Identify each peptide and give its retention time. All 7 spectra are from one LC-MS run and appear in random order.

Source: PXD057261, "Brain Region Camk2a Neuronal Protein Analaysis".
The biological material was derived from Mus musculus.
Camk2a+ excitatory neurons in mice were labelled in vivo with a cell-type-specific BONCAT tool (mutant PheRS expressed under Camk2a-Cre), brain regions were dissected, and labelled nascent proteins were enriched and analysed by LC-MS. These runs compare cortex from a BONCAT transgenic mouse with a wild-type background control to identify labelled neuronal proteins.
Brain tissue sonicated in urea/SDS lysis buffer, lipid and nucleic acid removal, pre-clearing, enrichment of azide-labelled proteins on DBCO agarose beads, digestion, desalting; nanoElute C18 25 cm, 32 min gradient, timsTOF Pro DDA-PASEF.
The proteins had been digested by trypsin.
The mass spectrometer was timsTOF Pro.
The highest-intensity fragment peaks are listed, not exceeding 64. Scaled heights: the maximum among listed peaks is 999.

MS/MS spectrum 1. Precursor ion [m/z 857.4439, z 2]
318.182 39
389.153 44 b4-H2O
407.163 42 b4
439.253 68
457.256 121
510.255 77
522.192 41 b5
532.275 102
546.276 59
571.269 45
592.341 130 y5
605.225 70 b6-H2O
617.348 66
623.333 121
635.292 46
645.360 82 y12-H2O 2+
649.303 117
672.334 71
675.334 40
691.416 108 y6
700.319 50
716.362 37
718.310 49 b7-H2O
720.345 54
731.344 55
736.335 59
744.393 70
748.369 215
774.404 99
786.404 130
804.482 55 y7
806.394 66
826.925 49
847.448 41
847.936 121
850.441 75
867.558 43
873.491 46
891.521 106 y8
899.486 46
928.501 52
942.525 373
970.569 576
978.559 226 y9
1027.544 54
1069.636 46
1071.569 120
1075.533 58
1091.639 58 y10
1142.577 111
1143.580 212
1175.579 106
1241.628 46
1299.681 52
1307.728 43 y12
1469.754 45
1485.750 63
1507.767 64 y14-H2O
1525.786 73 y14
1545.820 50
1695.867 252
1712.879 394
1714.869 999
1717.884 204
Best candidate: STAM(ox)DTLSSLVFQLGK (0.99)
Likely co-fragmented peptide: LLETIDQLYLEYAK (2+, m/z 856.46): y4 = 510.255, y5 = 623.333, y6 = 786.404, y7 = 899.486, y8 = 1027.544, y12 = 1485.750
tR = 29.2 min

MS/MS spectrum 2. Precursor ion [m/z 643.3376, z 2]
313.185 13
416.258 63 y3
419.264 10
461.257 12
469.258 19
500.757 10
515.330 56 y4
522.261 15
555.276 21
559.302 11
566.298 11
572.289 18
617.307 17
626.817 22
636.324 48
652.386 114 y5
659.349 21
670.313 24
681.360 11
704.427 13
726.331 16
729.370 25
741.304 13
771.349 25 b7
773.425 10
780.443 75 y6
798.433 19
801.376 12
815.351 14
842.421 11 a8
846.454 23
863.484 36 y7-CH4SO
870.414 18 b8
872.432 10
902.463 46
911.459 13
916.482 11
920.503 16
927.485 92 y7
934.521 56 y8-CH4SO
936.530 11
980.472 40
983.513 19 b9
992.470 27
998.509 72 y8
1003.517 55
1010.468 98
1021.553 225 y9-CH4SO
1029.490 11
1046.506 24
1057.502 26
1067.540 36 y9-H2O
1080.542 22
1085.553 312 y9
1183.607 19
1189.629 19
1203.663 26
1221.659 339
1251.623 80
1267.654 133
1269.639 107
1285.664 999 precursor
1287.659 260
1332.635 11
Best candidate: TVSAM(ox)QHVLQR (0.99)
tR = 7.8 min

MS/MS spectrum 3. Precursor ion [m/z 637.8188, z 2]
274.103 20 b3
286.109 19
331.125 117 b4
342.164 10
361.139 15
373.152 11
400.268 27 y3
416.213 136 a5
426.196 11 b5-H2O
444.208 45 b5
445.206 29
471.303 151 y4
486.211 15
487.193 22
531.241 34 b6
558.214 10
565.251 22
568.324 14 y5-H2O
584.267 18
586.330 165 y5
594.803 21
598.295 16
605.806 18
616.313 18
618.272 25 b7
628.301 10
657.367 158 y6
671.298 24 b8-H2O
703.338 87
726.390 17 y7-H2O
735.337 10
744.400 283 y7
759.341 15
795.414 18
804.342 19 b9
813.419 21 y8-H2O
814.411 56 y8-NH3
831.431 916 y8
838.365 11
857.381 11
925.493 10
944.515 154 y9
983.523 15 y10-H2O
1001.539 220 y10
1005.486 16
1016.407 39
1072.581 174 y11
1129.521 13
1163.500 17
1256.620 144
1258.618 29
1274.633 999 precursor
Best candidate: SDAGISSADAPRK (0.99)
tR = 6.7 min

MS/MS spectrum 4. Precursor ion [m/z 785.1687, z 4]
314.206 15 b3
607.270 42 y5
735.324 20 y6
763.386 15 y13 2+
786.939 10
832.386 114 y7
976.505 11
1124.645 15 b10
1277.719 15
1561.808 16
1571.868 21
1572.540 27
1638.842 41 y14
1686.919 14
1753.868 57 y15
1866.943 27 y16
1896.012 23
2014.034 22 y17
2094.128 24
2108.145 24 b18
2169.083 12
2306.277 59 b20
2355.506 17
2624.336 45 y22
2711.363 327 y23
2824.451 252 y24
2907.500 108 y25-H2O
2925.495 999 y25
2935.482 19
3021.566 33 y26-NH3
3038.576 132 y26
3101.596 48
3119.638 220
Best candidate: VLTLSERPLDFLDLERPLPTPQSEESR (0.99)
tR = 28.6 min

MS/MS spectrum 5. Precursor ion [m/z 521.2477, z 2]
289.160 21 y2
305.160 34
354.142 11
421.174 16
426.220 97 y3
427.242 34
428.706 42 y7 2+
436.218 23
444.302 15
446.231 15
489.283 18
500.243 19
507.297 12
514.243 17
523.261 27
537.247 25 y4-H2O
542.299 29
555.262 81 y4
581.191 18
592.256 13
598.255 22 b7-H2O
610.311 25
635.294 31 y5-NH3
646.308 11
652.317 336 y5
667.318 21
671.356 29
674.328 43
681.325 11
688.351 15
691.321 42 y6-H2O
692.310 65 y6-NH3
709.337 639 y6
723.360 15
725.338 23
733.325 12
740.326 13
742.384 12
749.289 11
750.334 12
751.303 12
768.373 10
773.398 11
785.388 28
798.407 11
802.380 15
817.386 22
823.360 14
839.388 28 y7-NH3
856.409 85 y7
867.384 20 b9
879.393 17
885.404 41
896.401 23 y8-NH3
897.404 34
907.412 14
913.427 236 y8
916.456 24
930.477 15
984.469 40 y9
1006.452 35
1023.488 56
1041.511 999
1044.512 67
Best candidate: GAGFGPEHNR (0.99)
tR = 6.7 min

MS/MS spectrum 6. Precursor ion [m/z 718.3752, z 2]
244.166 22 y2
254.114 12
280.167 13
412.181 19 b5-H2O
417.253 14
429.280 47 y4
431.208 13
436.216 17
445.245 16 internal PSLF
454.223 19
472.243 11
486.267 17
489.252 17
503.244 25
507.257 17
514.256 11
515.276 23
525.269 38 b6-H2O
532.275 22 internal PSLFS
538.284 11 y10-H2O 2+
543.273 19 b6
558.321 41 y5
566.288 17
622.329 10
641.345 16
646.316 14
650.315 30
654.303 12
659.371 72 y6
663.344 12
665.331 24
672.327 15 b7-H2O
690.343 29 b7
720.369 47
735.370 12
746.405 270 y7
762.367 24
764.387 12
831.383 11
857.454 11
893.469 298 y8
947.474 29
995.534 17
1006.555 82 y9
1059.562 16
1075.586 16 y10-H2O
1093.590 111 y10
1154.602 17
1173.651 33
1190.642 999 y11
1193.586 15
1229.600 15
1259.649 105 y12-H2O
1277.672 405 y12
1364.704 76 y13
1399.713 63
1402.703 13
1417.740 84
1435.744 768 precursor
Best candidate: ASSPSLFSTEGKPK (0.99)
tR = 11.9 min

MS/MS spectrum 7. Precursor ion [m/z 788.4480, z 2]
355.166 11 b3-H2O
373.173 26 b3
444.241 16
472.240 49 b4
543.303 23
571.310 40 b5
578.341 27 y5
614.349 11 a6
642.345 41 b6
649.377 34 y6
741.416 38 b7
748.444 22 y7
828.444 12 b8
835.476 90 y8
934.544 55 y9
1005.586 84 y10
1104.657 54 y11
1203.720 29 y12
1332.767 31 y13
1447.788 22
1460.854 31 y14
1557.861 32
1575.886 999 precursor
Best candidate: DKEVVAVSVAGAFRK (0.99)
tR = 15.9 min